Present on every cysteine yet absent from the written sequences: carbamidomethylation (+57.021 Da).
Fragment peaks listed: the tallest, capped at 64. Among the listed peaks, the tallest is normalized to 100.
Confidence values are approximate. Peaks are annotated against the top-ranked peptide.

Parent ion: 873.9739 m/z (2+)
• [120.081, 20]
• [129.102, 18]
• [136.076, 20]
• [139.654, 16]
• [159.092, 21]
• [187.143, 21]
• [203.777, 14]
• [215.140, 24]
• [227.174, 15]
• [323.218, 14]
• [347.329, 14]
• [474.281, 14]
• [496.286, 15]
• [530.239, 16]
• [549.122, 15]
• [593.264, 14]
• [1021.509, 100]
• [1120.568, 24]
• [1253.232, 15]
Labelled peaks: 1021.509 (y8); 1120.568 (y9); 215.140 (b2); 129.102 (y1-18); 496.286 (b5-18); 187.143 (a2); 227.174 (internal LL); 120.081 (Imm-F)
Top candidate: TLLDALVPFCTQLQK
Estimated probability: 60%
Observed mass: 1745.933 Da

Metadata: Organism: Aspergillus brasiliensis CBS 101740. Conditions of this sample: strain: CBS 101740; material: conidia; treatment: pulsed light; dose: 1.24 J/cm2. Proteins were subjected to digestion with trypsin. These spectra were measured on Q Exactive HF.